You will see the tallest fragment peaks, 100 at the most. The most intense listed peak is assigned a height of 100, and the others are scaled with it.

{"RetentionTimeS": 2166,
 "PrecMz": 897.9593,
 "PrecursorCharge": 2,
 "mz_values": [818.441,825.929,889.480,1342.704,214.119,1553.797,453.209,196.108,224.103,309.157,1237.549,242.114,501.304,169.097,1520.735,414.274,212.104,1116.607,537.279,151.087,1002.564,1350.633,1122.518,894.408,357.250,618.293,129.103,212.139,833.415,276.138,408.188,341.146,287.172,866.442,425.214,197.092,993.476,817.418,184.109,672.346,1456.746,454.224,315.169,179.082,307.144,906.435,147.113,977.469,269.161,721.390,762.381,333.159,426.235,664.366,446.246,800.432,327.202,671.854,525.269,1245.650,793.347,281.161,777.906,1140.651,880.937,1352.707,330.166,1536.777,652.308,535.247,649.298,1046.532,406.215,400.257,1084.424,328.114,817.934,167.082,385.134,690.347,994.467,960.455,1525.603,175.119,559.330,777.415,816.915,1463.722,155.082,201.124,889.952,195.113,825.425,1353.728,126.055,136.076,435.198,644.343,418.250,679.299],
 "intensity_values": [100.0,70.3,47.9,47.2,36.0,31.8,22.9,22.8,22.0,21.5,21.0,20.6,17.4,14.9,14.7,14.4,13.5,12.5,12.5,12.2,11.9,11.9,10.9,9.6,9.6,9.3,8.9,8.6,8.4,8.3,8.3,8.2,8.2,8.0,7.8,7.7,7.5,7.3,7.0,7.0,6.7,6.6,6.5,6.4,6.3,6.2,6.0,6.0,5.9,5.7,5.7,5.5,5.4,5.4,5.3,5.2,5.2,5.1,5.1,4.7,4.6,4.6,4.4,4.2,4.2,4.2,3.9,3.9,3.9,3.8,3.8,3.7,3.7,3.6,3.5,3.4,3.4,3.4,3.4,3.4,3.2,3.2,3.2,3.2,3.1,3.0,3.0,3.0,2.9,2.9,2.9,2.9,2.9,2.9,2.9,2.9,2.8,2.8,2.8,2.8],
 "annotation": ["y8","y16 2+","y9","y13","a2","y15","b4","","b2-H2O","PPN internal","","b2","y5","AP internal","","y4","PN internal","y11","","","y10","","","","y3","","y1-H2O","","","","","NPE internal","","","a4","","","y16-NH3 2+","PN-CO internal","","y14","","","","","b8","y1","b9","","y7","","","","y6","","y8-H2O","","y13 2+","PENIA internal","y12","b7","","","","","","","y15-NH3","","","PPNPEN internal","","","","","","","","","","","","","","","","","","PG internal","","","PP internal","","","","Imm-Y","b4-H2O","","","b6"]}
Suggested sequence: (cam)-SPPNPENIAPGYSGPLK
How sure: 80%
Measured neutral mass: 1793.904 Da

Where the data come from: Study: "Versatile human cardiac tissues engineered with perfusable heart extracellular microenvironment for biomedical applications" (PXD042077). Taxonomy: Sus scrofa domesticus. Sample details: material: decellularized heart extracellular matrix hydrogel. Digestion: trypsin. Peptides were fragmented with HCD and the spectra were recorded on Q Exactive HF.